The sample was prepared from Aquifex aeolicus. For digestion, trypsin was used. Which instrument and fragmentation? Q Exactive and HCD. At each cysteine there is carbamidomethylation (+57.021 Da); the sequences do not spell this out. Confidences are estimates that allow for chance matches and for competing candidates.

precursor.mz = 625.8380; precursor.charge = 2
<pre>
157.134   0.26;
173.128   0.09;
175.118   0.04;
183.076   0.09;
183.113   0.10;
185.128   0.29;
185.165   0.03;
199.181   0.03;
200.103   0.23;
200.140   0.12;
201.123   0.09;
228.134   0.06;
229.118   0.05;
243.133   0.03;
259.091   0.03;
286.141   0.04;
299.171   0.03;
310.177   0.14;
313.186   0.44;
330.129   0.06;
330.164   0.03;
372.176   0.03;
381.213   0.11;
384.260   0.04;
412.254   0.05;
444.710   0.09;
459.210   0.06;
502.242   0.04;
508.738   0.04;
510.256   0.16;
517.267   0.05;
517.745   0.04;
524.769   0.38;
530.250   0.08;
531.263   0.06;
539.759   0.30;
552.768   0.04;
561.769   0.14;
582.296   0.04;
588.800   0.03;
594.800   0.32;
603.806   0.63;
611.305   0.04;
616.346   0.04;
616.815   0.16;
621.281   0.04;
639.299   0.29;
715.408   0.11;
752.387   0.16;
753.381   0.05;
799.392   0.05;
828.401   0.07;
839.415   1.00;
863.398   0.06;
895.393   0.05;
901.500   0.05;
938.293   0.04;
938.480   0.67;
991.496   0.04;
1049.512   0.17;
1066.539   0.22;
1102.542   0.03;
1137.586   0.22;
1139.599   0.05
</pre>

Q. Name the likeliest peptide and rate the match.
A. {"IAQVSLEEAYK": "99%"}

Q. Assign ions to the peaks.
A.
157.134  a2
173.128  internal-SL-CO
183.113  internal-SL-H2O
185.128  b2
200.103  internal-AQ
200.140  internal-QV-CO
201.123  internal-SL
228.134  internal-QV
243.133  internal-LE
259.091  internal-EE
299.171  internal-AQV
310.177  y2
313.186  b3
330.129  internal-EEA
330.164  internal-SLE
372.176  internal-LEE
381.213  y3
384.260  a4
412.254  b4
459.210  internal-SLEE
510.256  y4
524.769  y9-H2O^2
621.281  y5-H2O
639.299  y5
752.387  y6
839.415  y7
938.480  y8
1049.512  y9-NH3
1066.539  y9
1137.586  y10

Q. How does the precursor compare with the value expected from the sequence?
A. The calculated value is m/z 625.8350, and the resulting error is +4.8 ppm.

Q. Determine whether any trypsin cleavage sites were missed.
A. Zero.

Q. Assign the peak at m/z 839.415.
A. Assignment for m/z 839.415: y7, i.e. the last 7 residues (SLEEAYK), charge 1+.